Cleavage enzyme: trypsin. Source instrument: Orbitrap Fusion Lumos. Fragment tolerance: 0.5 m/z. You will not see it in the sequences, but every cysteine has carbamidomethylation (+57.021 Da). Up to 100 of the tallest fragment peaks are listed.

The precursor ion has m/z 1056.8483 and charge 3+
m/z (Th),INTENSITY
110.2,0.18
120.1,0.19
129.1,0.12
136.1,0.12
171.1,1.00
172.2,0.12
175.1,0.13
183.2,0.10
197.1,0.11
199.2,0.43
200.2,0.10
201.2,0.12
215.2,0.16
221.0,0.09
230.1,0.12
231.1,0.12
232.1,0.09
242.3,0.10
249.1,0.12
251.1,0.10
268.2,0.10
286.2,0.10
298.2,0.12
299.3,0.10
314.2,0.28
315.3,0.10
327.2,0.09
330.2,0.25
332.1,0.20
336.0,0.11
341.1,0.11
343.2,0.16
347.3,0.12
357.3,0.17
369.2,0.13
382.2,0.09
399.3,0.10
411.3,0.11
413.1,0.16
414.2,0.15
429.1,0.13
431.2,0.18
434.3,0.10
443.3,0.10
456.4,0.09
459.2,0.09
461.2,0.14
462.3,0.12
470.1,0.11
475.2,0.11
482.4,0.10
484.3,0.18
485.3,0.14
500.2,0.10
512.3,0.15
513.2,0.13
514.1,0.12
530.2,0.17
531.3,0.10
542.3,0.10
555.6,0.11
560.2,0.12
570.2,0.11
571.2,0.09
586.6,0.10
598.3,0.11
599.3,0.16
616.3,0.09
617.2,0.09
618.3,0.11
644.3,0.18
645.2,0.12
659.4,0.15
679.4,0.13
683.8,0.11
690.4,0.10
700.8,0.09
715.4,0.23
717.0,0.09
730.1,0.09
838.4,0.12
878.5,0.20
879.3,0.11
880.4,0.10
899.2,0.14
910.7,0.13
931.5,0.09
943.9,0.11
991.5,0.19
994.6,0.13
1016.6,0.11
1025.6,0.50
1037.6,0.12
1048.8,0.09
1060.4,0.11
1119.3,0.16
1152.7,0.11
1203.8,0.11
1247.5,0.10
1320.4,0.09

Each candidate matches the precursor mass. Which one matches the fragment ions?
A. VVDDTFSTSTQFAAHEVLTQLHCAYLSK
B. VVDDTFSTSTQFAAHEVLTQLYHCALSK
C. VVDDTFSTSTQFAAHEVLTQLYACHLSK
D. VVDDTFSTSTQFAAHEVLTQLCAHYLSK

It's C: VVDDTFSTSTQFAAHEVLTQLYACHLSK. Compare the matched b and y ions: 14 for A, 15 for B, 18 for C and 14 for D.

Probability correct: 0.99
Annotation:
347.3,y3
484.3,y4
644.3,y5
715.4,y6
878.5,y7
991.5,y8
717.0,y12²⁺
994.6,y17²⁺
1152.7,y20²⁺
1320.4,y23²⁺
199.2,b2
314.2,b3
530.2,b5
1025.6,b19²⁺
129.1,y1-H2O
512.3,b5-H2O
171.1,a2
286.2,a3
110.2,immonium H
120.1,immonium F
136.1,immonium Y
879.3,y7 13C